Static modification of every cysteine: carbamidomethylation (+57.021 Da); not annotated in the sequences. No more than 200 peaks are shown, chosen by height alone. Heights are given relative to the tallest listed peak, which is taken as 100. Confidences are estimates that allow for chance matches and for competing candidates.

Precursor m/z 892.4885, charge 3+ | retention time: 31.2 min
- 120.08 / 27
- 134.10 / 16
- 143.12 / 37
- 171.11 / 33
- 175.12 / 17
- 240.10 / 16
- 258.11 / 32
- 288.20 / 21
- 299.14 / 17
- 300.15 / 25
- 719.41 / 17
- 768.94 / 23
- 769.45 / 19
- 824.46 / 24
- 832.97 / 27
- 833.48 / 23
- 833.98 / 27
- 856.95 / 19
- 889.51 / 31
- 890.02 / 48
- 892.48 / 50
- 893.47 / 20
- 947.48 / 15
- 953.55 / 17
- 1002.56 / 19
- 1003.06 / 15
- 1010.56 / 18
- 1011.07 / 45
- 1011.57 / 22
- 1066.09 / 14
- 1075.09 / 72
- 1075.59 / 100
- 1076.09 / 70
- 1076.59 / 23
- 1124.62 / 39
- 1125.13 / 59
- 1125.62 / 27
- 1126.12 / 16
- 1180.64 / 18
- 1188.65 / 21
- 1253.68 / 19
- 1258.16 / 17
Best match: GIEQVENQLQVNAQLVERPLELR - 99%
PTMs: none
Formula: C115H195N35O38
Precursor mass error: +1.3 ppm
Bond coverage: 12 of 22
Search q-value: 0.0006
Fragment assignments:
* 143.12 = a(2)
* 171.11 = b(2)
* 175.12 = y(1)
* 240.10 = internal-EQ-H2O
* 258.11 = internal-EQ
* 288.20 = y(2)
* 300.15 = b(3)
* 719.41 = y(12)(2+)
* 768.94 = y(13)(2+)
* 769.45 = y(13)(2+) iso1
* 824.46 = y(14)-NH3(2+)
* 832.97 = y(14)(2+)
* 833.48 = y(14)(2+) iso1
* 833.98 = y(14)(2+) iso2
* 889.51 = y(15)(2+)
* 890.02 = y(15)(2+) iso1
* 892.48 = parent(3+)
* 953.55 = y(16)(2+)
* 1010.56 = y(17)(2+)
* 1066.09 = y(18)-H2O(2+)
* 1075.09 = y(18)(2+)
* 1075.59 = y(18)(2+) iso1
* 1076.09 = y(18)(2+) iso2
* 1076.59 = y(18)(2+) iso3
* 1124.62 = y(19)(2+)
* 1125.13 = y(19)(2+) iso1
* 1125.62 = y(19)(2+) iso2
* 1126.12 = y(19)(2+) iso3
* 1188.65 = y(20)(2+)

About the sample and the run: Recorded for this sample: material: biological traces on historical clothing; extract: SDS-PAGE single band, trypsin digest. The digesting enzyme was trypsin. The instrument in this experiment was Orbitrap Astral.